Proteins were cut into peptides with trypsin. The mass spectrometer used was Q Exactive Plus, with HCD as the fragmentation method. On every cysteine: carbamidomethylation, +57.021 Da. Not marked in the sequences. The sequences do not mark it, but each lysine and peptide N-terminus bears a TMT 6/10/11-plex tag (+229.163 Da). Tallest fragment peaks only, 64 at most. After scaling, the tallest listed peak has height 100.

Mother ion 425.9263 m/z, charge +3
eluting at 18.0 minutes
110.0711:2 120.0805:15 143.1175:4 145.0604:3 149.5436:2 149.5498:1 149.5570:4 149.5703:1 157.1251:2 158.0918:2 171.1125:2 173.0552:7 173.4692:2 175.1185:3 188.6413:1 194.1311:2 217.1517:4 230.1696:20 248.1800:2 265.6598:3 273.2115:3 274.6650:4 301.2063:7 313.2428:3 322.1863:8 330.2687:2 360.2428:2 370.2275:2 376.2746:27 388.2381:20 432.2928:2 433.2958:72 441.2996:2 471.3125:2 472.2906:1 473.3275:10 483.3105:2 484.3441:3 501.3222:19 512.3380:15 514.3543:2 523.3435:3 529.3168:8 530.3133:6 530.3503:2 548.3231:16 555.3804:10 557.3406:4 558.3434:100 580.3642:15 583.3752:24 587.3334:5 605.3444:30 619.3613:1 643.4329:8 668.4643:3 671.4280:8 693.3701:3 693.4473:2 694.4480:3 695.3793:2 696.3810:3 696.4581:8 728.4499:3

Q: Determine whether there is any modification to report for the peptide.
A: No, there is none to report.

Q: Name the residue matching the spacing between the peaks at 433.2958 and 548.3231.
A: For a gap of 115.0273, the match is aspartate (D), with residue mass 115.0269.

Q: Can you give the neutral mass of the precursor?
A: In daltons, 1274.757, from (m/z − 1.00728) × 3.

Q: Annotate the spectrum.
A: y1 +K 376.2746; y1^2 188.6413; y2 +G 433.2958; y2^2 217.1517; y3 +D 548.3231; y3^2 274.6650; y4 +G 605.3444; b3 +ISQ 558.3434; b4 +I 671.4280; b5 +G 728.4499; y3-H2O 530.3133; y3-H2O^2 265.6598; y4-H2O 587.3334; a3 530.3503; a4 643.4329; IG-CO internal 143.1175; GD-CO internal 145.0604; IG internal 171.1125; GD internal 173.0552; whole tag 230.1696

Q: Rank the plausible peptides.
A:
1. ISQIGDGK - 95%

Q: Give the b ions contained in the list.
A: b3, b4 and b5.

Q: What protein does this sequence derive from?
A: 60S ribosomal protein L22-like protein (CTHT_0052850, G0SDS8, Chaetomium thermophilum), residues 62 to 69.